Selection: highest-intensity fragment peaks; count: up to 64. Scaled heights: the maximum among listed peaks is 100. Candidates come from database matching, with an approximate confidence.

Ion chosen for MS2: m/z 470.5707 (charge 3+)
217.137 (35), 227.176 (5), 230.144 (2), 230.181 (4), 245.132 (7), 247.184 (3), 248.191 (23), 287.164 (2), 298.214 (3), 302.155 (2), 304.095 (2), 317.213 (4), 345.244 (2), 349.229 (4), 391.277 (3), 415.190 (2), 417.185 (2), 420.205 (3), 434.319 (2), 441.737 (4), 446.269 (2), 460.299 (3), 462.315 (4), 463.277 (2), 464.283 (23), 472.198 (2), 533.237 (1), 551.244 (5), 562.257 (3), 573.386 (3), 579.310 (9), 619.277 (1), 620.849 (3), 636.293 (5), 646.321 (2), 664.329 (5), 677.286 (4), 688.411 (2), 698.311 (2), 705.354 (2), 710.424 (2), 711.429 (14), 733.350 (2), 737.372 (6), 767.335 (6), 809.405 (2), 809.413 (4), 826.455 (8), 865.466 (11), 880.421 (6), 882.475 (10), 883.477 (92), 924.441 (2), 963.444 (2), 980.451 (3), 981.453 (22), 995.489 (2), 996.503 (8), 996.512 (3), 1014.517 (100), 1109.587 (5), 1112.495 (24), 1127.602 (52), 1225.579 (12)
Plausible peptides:
1. ALLMGDK[+4.0251]DFS[+79.9663]PK[+4.0251] | near certain
Modified residues: a SILAC label on K7, phosphorylation on S10 and a SILAC label on K12 | Calculated monoisotopic mass: 1408.6913 Da | Mass error: -0.7 ppm | Cleavages seen: 9 of 11 | Residues whose order the peaks leave open: A1-L2, P11-K12
Assignments:
| m/z | ion |
|---|---|
| 248.191 | y2 |
| 415.190 | y3 |
| 562.257 | y4 |
| 677.286 | y5 |
| 809.405 | y6 |
| 924.441 | y7 |
| 981.453 | y8 |
| 1112.495 | y9 |
| 1225.579 | y10 |
| 298.214 | b3 |
| 230.181 | y2-H2O |
| 317.213 | y3-H3PO4 |
| 464.283 | y4-H3PO4 |
| 579.310 | y5-H3PO4 |
| 711.429 | y6-H3PO4 |
| 826.455 | y7-H3PO4 |
| 883.477 | y8-H3PO4 |
| 963.444 | y8-H2O |
| 1014.517 | y9-H3PO4 |
| 1127.602 | y10-H3PO4 |
| 620.849 | y11-H3PO4^2 |
| 705.354 | p^2 |
| 217.137 | int LM-CO |
| 227.176 | int LL |
| 245.132 | int LM |
| 302.155 | int LMG |
| 304.095 | int MGD |
| 417.185 | int LMGD |
| 420.205 | int GDK[+4.0251]D |

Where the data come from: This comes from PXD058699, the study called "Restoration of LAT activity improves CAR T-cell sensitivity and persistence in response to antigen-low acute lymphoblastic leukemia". Taxon: Homo sapiens. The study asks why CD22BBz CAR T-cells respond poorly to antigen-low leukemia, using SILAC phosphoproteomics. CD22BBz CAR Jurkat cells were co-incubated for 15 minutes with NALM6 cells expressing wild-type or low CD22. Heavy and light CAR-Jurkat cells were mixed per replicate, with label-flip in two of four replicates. SDS/TCEP lysis, SP3 digestion with Lys-C/trypsin, TiO2 then Fe-NTA phosphopeptide enrichment, high-pH C18 fractionation into 12 concatenated fractions; SILAC (light/medium/heavy) analysed on Q Exactive HF-X. Digestion of the proteins employed trypsin. Instrument of acquisition: Q Exactive HF-X. Fragment m/z values are singly charged equivalents where a charge could be assigned, and as recorded otherwise.